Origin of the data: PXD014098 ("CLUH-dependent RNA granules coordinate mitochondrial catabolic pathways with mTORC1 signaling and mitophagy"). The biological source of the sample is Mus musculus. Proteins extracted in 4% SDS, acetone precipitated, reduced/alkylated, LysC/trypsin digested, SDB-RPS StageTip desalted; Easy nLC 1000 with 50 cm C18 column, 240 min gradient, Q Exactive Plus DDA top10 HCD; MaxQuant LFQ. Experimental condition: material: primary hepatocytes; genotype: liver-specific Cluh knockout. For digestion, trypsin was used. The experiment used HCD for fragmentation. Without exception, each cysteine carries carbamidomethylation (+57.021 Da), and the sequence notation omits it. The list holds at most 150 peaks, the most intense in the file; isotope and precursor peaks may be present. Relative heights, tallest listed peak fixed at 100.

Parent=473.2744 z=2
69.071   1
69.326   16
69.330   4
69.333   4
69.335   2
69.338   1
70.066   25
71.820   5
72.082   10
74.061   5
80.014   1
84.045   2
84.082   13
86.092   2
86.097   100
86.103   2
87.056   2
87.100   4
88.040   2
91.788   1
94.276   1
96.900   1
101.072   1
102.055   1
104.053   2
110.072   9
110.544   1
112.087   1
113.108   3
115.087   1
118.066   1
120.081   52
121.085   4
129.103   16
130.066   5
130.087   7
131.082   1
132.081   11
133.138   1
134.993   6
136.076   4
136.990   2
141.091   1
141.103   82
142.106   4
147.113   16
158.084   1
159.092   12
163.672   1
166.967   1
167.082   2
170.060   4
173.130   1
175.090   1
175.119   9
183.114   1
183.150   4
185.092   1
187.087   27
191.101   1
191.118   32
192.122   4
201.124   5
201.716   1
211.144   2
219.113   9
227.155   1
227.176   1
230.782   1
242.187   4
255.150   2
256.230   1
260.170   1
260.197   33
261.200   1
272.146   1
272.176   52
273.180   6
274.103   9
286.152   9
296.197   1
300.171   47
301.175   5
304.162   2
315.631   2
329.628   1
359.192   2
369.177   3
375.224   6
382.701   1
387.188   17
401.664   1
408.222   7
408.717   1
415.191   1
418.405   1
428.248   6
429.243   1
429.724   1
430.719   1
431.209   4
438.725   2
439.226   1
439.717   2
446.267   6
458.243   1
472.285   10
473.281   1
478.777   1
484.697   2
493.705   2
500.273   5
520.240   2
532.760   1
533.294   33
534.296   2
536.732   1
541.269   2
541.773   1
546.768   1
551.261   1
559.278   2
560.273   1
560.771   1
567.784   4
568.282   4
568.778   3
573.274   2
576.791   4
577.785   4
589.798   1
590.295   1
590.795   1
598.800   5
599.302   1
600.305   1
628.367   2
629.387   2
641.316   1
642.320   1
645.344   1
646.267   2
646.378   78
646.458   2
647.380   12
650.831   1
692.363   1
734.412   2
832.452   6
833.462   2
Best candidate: LWLSADLK (confident)
Modified residues: none
Formula: C45H72N10O12
Calculated monoisotopic mass: 944.5331 Da
Matched intensity: 50%
Bonds covered: 6 of 7
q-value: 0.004
Protein match: Ornithine transcarbamylase, mitochondrial (Otc, P11725)
Protein positions: 57-64
Measured neutral mass: 944.534 Da
Cleavage: one end was not made by the enzyme
Stretches of unproven order: S4-A5
Interpreted peaks: 86.097: immonium L/I, 646.378: y6, 272.176: a2, 300.171: b2, 533.294: y5, 260.197: y2, 387.188: internal-LSAD, 147.113: y1, 129.103: y1-H2O, 84.082: immonium K-NH3, 647.380: y6 iso1, 159.092: immonium W, 274.103: internal-SAD, 408.222: y7-NH3(2+), 130.087: y1-NH3, 375.224: y3, 273.180: a2 iso1, 832.452: y7, 428.248: y4-H2O, 201.124: internal-LS, 301.175: b2 iso1, 242.187: y2-H2O, 87.100: immonium L/I iso1, 628.367: y6-H2O, 534.296: y5 iso1, 88.040: immonium D, 833.462: y7 iso1, 261.200: y2 iso1, 183.114: internal-LS-H2O, 173.130: internal-LS-CO, 458.243: internal-WLSA